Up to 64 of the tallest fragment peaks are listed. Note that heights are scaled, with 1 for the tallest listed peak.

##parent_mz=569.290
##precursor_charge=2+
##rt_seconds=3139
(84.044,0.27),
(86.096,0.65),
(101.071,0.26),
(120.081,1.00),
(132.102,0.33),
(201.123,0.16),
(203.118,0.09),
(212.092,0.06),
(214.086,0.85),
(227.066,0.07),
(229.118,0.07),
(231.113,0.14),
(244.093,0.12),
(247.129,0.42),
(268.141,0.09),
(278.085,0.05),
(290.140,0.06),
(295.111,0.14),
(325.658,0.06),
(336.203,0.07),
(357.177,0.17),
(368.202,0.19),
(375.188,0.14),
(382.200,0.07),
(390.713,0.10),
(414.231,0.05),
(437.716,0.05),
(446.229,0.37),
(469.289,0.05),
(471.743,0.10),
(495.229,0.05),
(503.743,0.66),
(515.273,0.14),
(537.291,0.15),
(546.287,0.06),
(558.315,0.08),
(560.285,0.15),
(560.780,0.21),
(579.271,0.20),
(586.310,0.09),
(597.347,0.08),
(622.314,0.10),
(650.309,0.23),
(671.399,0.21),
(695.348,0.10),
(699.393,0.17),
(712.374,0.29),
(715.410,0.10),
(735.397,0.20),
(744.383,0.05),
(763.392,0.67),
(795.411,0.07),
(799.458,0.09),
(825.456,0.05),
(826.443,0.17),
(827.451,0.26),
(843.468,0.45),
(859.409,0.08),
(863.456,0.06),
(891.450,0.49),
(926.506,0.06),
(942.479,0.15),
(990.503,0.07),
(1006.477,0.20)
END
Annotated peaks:
* 132.102 = y1+ +L
* 247.129 = y2+ +D
* 375.188 = y3+ +Q
* 715.410 = y6+ +RAL
* 843.468 = y7+ +Q
* 990.503 = y8+ +M[+15.9949]
* 295.111 = b2+ +FM[+15.9949]
* 579.271 = b4+ +QR
* 290.140 = b4++
* 650.309 = b5+ +A
* 325.658 = b5++
* 763.392 = b6+ +L
* 382.200 = b6++
* 891.450 = b7+ +Q
* 446.229 = b7++
* 1006.477 = b8+ +D
* 503.743 = b8++
* 229.118 = y2-H2O+
* 357.177 = y3-H2O+
* 825.456 = y7-H2O+
* 826.443 = y7-NH3+
* 926.506 = y8-CH4SO+
* 231.113 = b2-CH4SO+
* 515.273 = b4-CH4SO+
* 586.310 = b5-CH4SO+
* 699.393 = b6-CH4SO+
* 827.451 = b7-CH4SO+
* 437.716 = b7-NH3++
* 942.479 = b8-CH4SO+
* 495.229 = b8-NH3++
* 622.314 = a5+
* 735.397 = a6+
* 863.456 = a7+
* 537.291 = prec-CH4SO++
* 560.285 = prec-H2O++
* 560.780 = prec-NH3++
* 244.093 = internal QD
* 469.289 = internal QRAL
* 84.044 = imm. Q-NH3
* 86.096 = imm. L/I
* 101.071 = imm. Q
* 120.081 = imm. F
Peptide: FM[+15.9949]QRALQDL
Certainty: confident
Close rivals: nothing close
Modified residues: oxidation on M2
Molecular formula: C49H80N14O15S
Theoretical neutral mass: 1136.5648 Da
Matched intensity: 76%
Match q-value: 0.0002
From protein: NELL2-interacting cell ontogeny regulator 1 (NICOL1, Q5BLP8)
Residues: 56-64
Neutral mass: 1136.565 Da
Order not fixed by the main ion series: none

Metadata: Species: Homo sapiens. Recorded for this sample: run type: fraction series; strain: SK-N-MC expressing HLA-A*02:01; material: cells; health: Ewing sarcoma; treatment: interferon gamma; dose: 100 IU/mL; time: 24 h; extract: HLA class I peptides (bb7.2 immunoprecipitation); fraction: 2. A protease was not used on the sample before the peptides were measured. The mass spectrometer used was Orbitrap Fusion, with HCD as the fragmentation method.